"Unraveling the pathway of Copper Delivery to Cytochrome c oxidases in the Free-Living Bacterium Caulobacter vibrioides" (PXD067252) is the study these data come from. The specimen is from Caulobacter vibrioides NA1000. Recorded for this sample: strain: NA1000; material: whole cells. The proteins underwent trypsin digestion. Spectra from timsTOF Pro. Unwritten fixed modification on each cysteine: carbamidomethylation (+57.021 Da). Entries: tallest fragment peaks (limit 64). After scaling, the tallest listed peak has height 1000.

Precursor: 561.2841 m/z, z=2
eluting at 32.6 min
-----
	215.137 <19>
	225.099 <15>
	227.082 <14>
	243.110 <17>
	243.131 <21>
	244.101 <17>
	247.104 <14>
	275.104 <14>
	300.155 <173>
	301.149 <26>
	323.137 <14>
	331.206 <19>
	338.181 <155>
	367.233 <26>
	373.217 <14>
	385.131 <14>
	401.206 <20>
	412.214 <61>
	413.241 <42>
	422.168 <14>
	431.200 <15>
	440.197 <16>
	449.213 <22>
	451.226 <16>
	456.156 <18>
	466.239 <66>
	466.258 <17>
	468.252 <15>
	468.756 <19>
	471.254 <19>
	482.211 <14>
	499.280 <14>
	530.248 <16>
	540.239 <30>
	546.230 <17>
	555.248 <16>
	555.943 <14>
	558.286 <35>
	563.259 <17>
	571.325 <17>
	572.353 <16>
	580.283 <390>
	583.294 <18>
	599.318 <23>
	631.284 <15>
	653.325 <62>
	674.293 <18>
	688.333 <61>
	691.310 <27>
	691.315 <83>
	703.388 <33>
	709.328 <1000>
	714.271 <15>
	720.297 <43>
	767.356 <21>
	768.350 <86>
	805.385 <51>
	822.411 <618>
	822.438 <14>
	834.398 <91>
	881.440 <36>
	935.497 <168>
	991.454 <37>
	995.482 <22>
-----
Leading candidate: GELLENQYR (confident)
Elemental formula: C48H76N14O17
Monoisotopic mass: 1120.5513 Da
Mass error: +2.1 ppm
Bond coverage: 6 of 8
Stretches of unproven order: G1-E2, Y8-R9
Annotated peaks: 243.11 NQ internal, 300.16 b3, 338.18 y2, 413.24 b4, 449.21 y3-NH3, 466.24 y3, 468.25 y7++, 563.26 y4-NH3, 580.28 y4, 691.32 y5-H2O, 709.33 y5, 767.36 b7-NH3, 805.39 y6-NH3, 822.41 y6, 935.50 y7